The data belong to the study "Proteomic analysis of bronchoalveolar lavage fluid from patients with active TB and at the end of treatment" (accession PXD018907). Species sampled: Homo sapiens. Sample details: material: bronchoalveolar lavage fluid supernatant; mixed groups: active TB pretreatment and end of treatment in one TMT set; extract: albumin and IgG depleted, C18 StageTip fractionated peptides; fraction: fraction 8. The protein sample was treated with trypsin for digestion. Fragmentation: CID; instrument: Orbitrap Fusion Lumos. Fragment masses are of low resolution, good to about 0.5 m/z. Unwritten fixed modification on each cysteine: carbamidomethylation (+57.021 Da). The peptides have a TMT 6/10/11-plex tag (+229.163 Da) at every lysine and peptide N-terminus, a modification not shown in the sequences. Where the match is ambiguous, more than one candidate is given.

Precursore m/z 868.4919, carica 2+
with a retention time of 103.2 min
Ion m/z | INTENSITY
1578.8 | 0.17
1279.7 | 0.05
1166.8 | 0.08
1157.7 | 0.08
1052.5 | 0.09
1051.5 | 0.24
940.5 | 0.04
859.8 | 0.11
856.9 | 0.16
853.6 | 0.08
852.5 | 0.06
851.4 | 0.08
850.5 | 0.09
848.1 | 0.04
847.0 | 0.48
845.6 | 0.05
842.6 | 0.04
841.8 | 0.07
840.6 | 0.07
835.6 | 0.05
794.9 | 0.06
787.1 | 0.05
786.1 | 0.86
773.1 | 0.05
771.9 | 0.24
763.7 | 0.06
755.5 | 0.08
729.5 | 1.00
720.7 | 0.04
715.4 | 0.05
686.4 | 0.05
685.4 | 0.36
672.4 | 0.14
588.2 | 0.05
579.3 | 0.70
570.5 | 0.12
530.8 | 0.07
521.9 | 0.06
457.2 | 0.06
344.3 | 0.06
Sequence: NLLDKDWNIF (99%)
Theoretical neutral mass: 1734.9711 Da
Precursor error: -1.0 ppm
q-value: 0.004
Neutral mass: 1734.969 Da
Residues the ladder does not order: none
Peak identities: y4 = 579.3, y6 = 1051.5, y7 = 1166.8, y8 = 1279.7, b1 = 344.3, b2 = 457.2, b3 = 570.5, b4 = 685.4, b5^2 = 521.9, b6 = 1157.7, b7^2 = 672.4, b8^2 = 729.5, b9^2 = 786.1, precursor-H2O^2 = 859.8, b4 isotope = 686.4, y6 isotope = 1052.5